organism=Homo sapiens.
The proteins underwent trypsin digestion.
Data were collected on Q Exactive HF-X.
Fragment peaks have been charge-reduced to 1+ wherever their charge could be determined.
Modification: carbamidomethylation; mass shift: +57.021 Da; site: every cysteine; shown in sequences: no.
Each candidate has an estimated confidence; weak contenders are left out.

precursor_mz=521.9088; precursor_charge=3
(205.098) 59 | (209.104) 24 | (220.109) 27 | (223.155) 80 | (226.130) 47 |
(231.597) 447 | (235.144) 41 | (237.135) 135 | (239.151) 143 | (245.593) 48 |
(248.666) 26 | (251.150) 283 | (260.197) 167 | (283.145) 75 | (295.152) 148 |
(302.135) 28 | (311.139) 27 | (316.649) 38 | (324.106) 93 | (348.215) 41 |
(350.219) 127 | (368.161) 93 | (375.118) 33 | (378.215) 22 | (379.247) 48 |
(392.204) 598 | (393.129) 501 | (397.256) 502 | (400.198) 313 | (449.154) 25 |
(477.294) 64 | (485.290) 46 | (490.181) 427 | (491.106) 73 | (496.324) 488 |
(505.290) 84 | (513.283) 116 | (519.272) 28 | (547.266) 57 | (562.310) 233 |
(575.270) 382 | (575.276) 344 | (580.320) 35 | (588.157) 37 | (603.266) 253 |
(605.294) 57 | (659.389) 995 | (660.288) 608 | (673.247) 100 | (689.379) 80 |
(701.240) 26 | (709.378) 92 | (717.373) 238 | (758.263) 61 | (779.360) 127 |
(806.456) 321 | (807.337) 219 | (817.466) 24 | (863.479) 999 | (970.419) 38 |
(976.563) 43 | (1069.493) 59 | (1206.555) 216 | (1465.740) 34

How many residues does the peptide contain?
12 residues.

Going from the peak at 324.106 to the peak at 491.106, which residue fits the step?
Delta = 167.000; match: serine (S) with phosphorylation (residue mass 166.998).

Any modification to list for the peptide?
Yes. To be listed: phosphorylation on S1 and phosphorylation on S3.

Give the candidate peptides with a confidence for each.
1) S[Phospho]RS[Phospho]PLGFYVHLK (99%)

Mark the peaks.
| m/z | ion |
|---|---|
| 260.197 | y2 |
| 397.256 | y3 |
| 496.324 | y4 |
| 248.666 | y4++ |
| 659.389 | y5 |
| 806.456 | y6 |
| 863.479 | y7 |
| 976.563 | y8 |
| 324.106 | b2 |
| 491.106 | b3 |
| 588.157 | b4 |
| 701.240 | b5 |
| 758.263 | b6 |
| 379.247 | y3-H2O |
| 226.130 | b2-H3PO4 |
| 393.129 | b3-H3PO4 |
| 490.181 | b4-H3PO4 |
| 245.593 | b4-H3PO4++ |
| 603.266 | b5-H3PO4 |
| 302.135 | b5-H3PO4++ |
| 660.288 | b6-H3PO4 |
| 970.419 | b8-H3PO4 |
| 1069.493 | b9-H3PO4 |
| 1206.555 | b10-H3PO4 |
| 673.247 | a5 |
| 205.098 | int. GF |
| 223.155 | int. HL-CO |
| 237.135 | int. VH |
| 251.150 | int. HL |
| 283.145 | int. FY-CO |
| 311.139 | int. FY |
| 350.219 | int. VHL |
| 368.161 | int. GFY |
| 400.198 | int. YVH |
| 513.283 | int. YVHL |
| 547.266 | int. FYVH |

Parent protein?
RNA-binding protein 12B (RBM12B, Q8IXT5), residues 278 to 289.

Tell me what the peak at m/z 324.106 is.
m/z 324.106 = b2; the first 2 residues (SR), charge 1+.

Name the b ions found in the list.
b2, b3, b4, b5 and b6.

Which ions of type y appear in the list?
y2, y3, y4, y5, y6, y7 and y8.